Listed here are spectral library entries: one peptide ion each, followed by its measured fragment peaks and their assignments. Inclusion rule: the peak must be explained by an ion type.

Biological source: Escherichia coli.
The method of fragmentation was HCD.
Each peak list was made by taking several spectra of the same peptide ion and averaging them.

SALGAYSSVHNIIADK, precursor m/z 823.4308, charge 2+
m_z=110.071 int=74 ion=immonium H
m_z=129.102 int=58 ion=y1-18
m_z=130.087 int=41 ion=y1-17
m_z=131.082 int=65 ion=a2
m_z=136.076 int=100 ion=immonium Y
m_z=147.113 int=78 ion=y1
m_z=159.077 int=84 ion=b2
m_z=171.113 int=48 ion=int. LG
m_z=200.140 int=20 ion=int. NI-28
m_z=228.135 int=30 ion=int. NI
m_z=252.110 int=43 ion=int. HN
m_z=262.140 int=51 ion=y2
m_z=272.161 int=25 ion=b3
m_z=311.172 int=30 ion=b4-18
m_z=329.182 int=43 ion=b4
m_z=333.177 int=60 ion=y3
m_z=365.193 int=35 ion=int. HNI
m_z=400.221 int=21 ion=b5
m_z=438.208 int=23 ion=int. SVHN
m_z=446.262 int=29 ion=y4
m_z=478.280 int=21 ion=int. HNII
m_z=673.390 int=31 ion=y6
m_z=810.449 int=43 ion=y7
m_z=996.551 int=19 ion=y9
m_z=1083.575 int=29 ion=y10
Conf.: near certain

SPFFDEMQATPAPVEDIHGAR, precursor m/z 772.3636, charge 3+
m_z=120.081 int=38 ion=immonium F
m_z=175.119 int=60 ion=y1
m_z=185.092 int=22 ion=b2
m_z=303.178 int=20 ion=y3
m_z=497.261 int=69 ion=y9(2+)
m_z=553.319 int=27 ion=y5
m_z=668.350 int=18 ion=y6
m_z=723.293 int=24 ion=b6
m_z=797.391 int=36 ion=y7
m_z=854.347 int=19 ion=b7
m_z=993.512 int=100 ion=y9
m_z=1161.600 int=75 ion=y11
Conf.: near certain

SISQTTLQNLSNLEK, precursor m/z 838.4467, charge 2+
m_z=129.102 int=19 ion=y1-18
m_z=130.087 int=10 ion=y1-17
m_z=147.113 int=19 ion=y1
m_z=173.128 int=100 ion=a2
m_z=216.098 int=36 ion=int. SQ
m_z=228.134 int=8 ion=int. NL
m_z=258.144 int=14 ion=y2-18
m_z=276.157 int=11 ion=y2
m_z=299.136 int=10 ion=int. SQT-18
m_z=317.144 int=14 ion=int. SQT
m_z=389.240 int=10 ion=y3
m_z=444.211 int=8 ion=int. SNLE
m_z=503.281 int=17 ion=y4
m_z=590.316 int=37 ion=y5
m_z=685.867 int=7 ion=y12-18(2+)
m_z=703.401 int=15 ion=y6
m_z=817.446 int=34 ion=y7
m_z=928.475 int=25 ion=y8-17
m_z=945.498 int=37 ion=y8
m_z=1058.582 int=29 ion=y9
m_z=1159.629 int=34 ion=y10
m_z=1260.682 int=30 ion=y11
Conf.: near certain